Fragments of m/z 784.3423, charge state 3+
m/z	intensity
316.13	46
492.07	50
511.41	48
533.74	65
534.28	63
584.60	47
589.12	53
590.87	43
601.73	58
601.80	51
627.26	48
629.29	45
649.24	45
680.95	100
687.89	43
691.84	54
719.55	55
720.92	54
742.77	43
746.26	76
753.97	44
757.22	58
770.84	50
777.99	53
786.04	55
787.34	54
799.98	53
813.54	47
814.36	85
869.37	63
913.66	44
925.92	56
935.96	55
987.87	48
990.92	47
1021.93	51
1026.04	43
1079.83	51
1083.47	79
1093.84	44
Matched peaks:
y10²⁺	533.74
y17²⁺	869.37
y18²⁺ +L	925.92
y21²⁺ +EAD	1083.47
b8	814.36
y11-H3PO4²⁺	534.28
y14-H3PO4²⁺	691.84
Candidate: GQEADLEAGGEEVPEANGS(+79.97)AGKR
Reliability: very likely
Alternatives: n/a
Chemical formula: C91H148N29O42P; Calculated mass: 2350.0074 Da; Precursor error: -1.0 ppm; Matched intensity: 21%; Bonds covered: 5 of 22; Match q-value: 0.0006; From protein: Cell growth-regulating nucleolar protein (LYAR, Q9NX58); Position in protein: 226-248; Organism: Homo sapiens; Residues the ladder does not order: G1-Q2, E3-D5, E7-A8, G9-V13, P14-R23

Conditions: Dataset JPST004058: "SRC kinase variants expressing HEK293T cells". The sample was obtained from Homo sapiens. Sample details: strain: HEK293T; material: cell lysate; extract: TiO2 phosphopeptide enrichment. Digestion enzyme: trypsin.